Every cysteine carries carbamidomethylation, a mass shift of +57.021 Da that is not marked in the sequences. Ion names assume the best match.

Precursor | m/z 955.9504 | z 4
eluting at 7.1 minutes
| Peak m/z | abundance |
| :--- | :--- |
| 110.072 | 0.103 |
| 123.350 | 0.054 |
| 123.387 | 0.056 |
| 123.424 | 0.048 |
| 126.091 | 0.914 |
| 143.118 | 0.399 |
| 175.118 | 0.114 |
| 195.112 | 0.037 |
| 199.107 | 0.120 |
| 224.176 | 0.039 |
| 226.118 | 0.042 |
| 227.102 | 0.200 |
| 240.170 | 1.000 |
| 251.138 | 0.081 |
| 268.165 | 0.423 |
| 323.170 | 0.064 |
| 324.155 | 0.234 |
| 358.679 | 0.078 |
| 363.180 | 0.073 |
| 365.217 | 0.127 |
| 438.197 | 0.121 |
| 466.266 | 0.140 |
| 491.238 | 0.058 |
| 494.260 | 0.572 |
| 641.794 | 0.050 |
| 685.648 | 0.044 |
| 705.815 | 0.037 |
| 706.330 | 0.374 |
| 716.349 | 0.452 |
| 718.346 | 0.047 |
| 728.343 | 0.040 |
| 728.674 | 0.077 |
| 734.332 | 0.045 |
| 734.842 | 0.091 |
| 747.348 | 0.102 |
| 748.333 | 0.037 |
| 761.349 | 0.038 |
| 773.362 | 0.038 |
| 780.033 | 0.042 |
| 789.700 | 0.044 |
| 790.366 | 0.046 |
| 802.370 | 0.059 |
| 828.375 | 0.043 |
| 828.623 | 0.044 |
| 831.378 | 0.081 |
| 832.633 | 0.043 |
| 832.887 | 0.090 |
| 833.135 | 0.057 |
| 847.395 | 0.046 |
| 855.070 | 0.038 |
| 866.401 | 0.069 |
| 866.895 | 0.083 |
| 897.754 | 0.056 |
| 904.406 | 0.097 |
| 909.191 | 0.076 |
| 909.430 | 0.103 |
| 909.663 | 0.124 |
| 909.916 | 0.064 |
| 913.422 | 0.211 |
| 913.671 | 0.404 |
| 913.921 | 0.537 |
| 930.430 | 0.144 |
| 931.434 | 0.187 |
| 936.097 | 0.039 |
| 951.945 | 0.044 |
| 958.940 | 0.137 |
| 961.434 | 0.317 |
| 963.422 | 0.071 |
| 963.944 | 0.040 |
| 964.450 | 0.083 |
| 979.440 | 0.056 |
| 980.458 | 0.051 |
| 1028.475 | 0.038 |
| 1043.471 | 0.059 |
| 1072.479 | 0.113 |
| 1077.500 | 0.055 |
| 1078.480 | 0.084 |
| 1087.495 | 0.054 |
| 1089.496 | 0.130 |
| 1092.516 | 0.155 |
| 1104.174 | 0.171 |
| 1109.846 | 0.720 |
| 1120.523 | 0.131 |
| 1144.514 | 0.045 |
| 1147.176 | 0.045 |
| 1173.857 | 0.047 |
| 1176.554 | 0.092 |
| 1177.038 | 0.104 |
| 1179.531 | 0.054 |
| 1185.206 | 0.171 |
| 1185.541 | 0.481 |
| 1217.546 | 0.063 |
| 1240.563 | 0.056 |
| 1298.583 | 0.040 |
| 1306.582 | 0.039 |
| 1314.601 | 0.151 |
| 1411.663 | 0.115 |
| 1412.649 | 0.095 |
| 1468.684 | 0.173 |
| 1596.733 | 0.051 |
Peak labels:
175.118: y(1)
363.180: y(3)
491.238: y(4)
716.349: y(6)
358.679: y(6)^2+
847.395: y(7)
904.406: y(8)
961.434: y(9)
1089.496: y(10)
1217.546: y(11)
1314.601: y(12)
1411.663: y(13)
706.330: y(13)^2+
1468.684: y(14)
734.842: y(14)^2+
1596.733: y(15)
1092.516: y(20)^2+
728.674: y(20)^3+
790.366: y(22)^3+
1077.500: y(29)^3+
1109.846: y(30)^3+
1185.206: y(32)^3+
913.422: y(33)^4+
268.165: b(2)
365.217: b(3)
494.260: b(4)
980.458: b(17)^2+
1177.038: b(20)^2+
1072.479: y(10)-17
1176.554: y(22)-17^2+
1240.563: y(23)-17^2+
251.138: b(2)-17
143.118: a(1)
240.170: a(2)
466.266: a(4)
195.112: int PP
199.107: int PE-28
226.118: int PQ
227.102: int PE
323.170: int PPQ
324.155: int PPE
438.197: int PPQD
110.072: imm. H
126.091: imm. K(ac)-17
913.671: y(33)^4+ M+1
913.921: y(33)^4+ M+2
1185.541: y(32)^3+ M+1
Best candidate: K[Acetyl]PPEPPQDQQHQQGPPQHQQGPPQQGGMPQQGMR
Certainty: 0.99
PTMs: acetylation on K1
Mass error: +0.5 ppm
Bond coverage: 21 of 33
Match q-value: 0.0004
Protein match: Cell wall synthesis protein Wag31 (SCO2077, Q9S2X4)
Protein positions: 68-101
Organism: Streptomyces coelicolor
Precursor neutral mass: 3819.772 Da

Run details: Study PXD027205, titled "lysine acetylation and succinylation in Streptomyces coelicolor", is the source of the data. The origin of the sample is Streptomyces coelicolor. The peptides result from digestion with trypsin. Measured on Q Exactive HF-X (HCD).